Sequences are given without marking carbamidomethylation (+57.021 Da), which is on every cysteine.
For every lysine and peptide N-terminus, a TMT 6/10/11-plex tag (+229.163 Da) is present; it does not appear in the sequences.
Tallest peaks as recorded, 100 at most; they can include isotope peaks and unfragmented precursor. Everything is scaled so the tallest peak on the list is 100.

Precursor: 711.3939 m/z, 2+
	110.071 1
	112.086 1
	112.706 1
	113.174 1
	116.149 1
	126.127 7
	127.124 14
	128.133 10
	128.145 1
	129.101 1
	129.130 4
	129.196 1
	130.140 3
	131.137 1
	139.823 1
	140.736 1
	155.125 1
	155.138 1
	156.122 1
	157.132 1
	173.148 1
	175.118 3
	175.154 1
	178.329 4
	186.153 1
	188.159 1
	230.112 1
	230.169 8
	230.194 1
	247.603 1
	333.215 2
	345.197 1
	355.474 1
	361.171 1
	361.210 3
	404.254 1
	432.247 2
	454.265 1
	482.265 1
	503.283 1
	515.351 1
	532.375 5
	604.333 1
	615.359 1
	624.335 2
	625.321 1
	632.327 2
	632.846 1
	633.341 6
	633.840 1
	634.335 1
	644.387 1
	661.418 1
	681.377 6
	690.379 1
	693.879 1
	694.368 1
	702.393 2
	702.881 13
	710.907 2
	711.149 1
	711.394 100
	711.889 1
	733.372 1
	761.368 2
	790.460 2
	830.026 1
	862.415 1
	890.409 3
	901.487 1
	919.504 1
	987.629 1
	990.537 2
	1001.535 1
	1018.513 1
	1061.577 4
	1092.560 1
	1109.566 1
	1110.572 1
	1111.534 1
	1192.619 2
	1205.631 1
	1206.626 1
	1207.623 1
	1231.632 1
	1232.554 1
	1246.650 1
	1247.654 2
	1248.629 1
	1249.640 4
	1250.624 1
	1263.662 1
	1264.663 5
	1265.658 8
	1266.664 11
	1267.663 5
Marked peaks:
175.118 → y(1) +R
532.375 → y(2) +K
661.418 → y(3) +E
790.460 → y(4) +E
919.504 → y(5) +E
990.537 → y(6) +A
1061.577 → y(7) +A
361.210 → b(1) +M
432.247 → b(2) +A
503.283 → b(3) +A
632.327 → b(4) +E
761.368 → b(5) +E
890.409 → b(6) +E
624.335 → b(7) 2+ +K
515.351 → y(2)-NH3
644.387 → y(3)-NH3
901.487 → y(5)-H2O
333.215 → a(1)
404.254 → a(2)
604.333 → a(4)
733.372 → a(5)
862.415 → a(6)
702.393 → precursor-H2O 2+
702.881 → precursor-NH3 2+
711.394 → precursor 2+
112.086 → Imm-R-NH3
230.169 → intact tag
126.127 → reporter
127.124 → reporter
128.133 → reporter
129.130 → reporter
130.140 → reporter
131.137 → reporter
711.889 → precursor 2+ isotope
Ranked matches:
  MAAEEEKR | very high
Mods: only the fixed ones
Elemental formula: C54[13C]8H106N14[15N]2O19S
Matched intensity: 71%
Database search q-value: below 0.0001
Organism: Homo sapiens
Measured neutral mass: 1420.773 Da

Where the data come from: Sample: Homo sapiens. The sample: material: cultured cells. Protein digestion was performed with trypsin. The instrument was Orbitrap Fusion Lumos, and the fragmentation method was HCD.